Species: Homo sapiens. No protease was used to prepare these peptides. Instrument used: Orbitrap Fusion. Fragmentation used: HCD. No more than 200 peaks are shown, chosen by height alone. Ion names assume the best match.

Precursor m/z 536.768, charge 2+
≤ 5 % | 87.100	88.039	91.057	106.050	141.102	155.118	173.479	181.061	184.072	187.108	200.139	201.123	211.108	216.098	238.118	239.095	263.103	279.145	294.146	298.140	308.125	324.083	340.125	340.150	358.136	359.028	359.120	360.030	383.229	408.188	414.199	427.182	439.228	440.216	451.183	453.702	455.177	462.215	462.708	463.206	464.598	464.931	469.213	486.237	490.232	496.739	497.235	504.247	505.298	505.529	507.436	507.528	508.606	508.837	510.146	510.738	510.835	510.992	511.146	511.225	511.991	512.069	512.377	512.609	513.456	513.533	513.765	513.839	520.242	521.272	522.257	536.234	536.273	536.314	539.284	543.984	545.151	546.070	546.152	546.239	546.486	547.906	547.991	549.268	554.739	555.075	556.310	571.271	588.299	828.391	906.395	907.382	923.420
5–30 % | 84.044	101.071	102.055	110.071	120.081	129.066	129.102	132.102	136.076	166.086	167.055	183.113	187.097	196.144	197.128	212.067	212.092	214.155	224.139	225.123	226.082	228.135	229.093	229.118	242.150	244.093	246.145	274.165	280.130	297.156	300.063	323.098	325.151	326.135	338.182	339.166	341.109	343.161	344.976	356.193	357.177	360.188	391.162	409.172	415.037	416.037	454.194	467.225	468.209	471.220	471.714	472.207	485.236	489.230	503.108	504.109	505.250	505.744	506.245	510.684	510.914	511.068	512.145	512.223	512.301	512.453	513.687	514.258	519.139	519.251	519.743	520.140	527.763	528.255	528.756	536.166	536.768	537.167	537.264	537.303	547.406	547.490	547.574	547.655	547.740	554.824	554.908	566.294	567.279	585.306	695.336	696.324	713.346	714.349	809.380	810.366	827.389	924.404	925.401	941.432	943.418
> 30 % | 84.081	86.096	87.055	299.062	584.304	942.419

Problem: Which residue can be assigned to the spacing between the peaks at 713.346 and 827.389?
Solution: Peak-to-peak difference 114.043; matches asparagine (N), residue mass 114.043.

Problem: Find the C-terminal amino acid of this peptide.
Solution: L/I = leucine or isoleucine.

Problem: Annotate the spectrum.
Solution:
* 132.10 = y1
* 246.15 = y2
* 360.19 = y3
* 489.23 = y4
* 242.15 = b2
* 584.30 = b6
* 713.35 = b7
* 827.39 = b8
* 941.43 = b9
* 228.14 = y2-H2O
* 229.12 = y2-NH3
* 343.16 = y3-NH3
* 471.22 = y4-H2O
* 472.21 = y4-NH3
* 224.14 = b2-H2O
* 225.12 = b2-NH3
* 566.29 = b6-H2O
* 567.28 = b6-NH3
* 695.34 = b7-H2O
* 696.32 = b7-NH3
* 809.38 = b8-H2O
* 810.37 = b8-NH3
* 923.42 = b9-H2O
* 924.40 = b9-NH3
* 101.07 = a1
* 214.16 = a2
* 556.31 = a6
* 527.76 = prec-H2O++
* 528.26 = prec-NH3++
* 536.77 = prec++
* 340.13 = ENN-H2O internal
* 358.14 = ENN internal
* 84.04 = immonium E-H2O
* 86.10 = immonium L/I
* 87.06 = immonium N
* 102.06 = immonium E
* 87.10 = immonium L/I M+1
* 490.23 = y4 M+1
* 528.76 = prec-NH3++ M+1
* 585.31 = b6 M+1
* 714.35 = b7 M+1
* 828.39 = b8 M+1
* 925.40 = b9-NH3 M+1

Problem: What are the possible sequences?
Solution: QLASPSENNL
Certainty: 99%
Competing matches: n/a

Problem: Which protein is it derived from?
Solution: Dystonin (DST, Q03001), residues 2668 to 2677.

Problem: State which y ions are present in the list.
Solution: y1, y2, y3 and y4.

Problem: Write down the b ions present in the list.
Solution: b2, b6, b7, b8 and b9.

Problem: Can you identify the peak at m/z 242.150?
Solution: m/z 242.150 is b2: the first 2 residues (QL), charge 1+.